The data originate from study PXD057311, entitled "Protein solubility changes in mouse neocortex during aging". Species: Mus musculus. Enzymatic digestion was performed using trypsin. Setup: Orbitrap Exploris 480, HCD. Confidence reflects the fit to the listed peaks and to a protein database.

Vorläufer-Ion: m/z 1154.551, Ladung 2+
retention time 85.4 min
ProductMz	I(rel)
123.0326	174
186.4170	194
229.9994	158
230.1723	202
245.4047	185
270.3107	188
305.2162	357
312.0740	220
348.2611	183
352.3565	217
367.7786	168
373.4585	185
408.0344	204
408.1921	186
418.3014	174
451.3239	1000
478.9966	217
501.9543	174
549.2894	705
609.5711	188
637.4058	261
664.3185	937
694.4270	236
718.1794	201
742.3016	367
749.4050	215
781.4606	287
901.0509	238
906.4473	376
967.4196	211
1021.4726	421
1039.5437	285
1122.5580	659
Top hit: [TMTpro]-EDDIEDTM[Oxidation]EESGWK[TMTpro]
Estimated confidence: confident, 99%
Modified residues: a TMTpro tag on the N-terminus, oxidation on M8 and a TMTpro tag on K14 | Calculated mass: 2307.0710 Da | Matched intensity: 55% | Bonds covered: 9 of 13 | From protein: Transmembrane 9 superfamily member 4 (Tm9sf4, Q8BH24) | Protein positions: 316-329 | Precursor neutral mass: 2307.087 Da
Labelled peaks:
451.32 y1
664.32 b3
549.29 b2
1122.56 precursor-CH4SO 2+
1021.47 b6
906.45 b5
305.22 whole tag
781.46 y4
1039.54 y6
637.41 y2
694.43 y3